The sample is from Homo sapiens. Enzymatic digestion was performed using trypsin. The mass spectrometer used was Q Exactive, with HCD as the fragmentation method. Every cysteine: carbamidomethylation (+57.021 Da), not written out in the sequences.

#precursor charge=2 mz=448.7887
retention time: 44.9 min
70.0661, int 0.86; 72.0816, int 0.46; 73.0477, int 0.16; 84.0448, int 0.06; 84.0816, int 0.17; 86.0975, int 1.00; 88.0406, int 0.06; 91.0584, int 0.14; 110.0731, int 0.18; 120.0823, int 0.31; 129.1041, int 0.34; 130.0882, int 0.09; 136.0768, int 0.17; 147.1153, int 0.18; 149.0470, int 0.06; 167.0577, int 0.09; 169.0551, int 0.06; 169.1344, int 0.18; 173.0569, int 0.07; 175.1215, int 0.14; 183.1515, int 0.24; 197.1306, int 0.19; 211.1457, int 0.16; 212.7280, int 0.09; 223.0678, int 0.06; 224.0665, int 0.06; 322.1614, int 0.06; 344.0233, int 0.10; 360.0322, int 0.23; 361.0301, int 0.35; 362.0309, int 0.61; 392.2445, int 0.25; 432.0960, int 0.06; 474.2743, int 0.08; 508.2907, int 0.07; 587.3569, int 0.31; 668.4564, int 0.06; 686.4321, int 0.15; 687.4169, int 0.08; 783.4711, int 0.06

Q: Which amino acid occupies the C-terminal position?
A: R, arginine.

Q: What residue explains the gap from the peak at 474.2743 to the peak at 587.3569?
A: With a residue mass of 113.0841, leucine or isoleucine (L/I) matches the gap of 113.0826.

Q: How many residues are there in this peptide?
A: A total of 8 residues.

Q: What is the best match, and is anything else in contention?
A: IPVLLEGR (confidence 98%)

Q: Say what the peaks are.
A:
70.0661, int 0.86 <Imm-P>; 72.0816, int 0.46 <Imm-V>; 73.0477, int 0.16 <unknown>; 84.0448, int 0.06 <Imm-E-H2O>; 84.0816, int 0.17 <unknown>; 86.0975, int 1.00 <Imm-L/I>; 88.0406, int 0.06 <unknown>; 91.0584, int 0.14 <unknown>; 110.0731, int 0.18 <unknown>; 120.0823, int 0.31 <unknown>; 129.1041, int 0.34 <unknown>; 130.0882, int 0.09 <unknown>; 136.0768, int 0.17 <unknown>; 147.1153, int 0.18 <unknown>; 149.0470, int 0.06 <unknown>; 167.0577, int 0.09 <unknown>; 169.0551, int 0.06 <unknown>; 169.1344, int 0.18 <int. PV-CO>; 173.0569, int 0.07 <unknown>; 175.1215, int 0.14 <y1>; 183.1515, int 0.24 <a2>; 197.1306, int 0.19 <int. PV>; 211.1457, int 0.16 <b2>; 212.7280, int 0.09 <unknown>; 223.0678, int 0.06 <unknown>; 224.0665, int 0.06 <unknown>; 322.1614, int 0.06 <unknown>; 344.0233, int 0.10 <unknown>; 360.0322, int 0.23 <unknown>; 361.0301, int 0.35 <unknown>; 362.0309, int 0.61 <unknown>; 392.2445, int 0.25 <y7++>; 432.0960, int 0.06 <unknown>; 474.2743, int 0.08 <y4>; 508.2907, int 0.07 <unknown>; 587.3569, int 0.31 <y5>; 668.4564, int 0.06 <unknown>; 686.4321, int 0.15 <y6>; 687.4169, int 0.08 <unknown>; 783.4711, int 0.06 <y7>

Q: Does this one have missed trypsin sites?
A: Zero missed sites.

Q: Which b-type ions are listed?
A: b2.

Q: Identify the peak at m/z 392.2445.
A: That peak, m/z 392.2445, is y7++: the last 7 residues (PVLLEGR), charge 2+.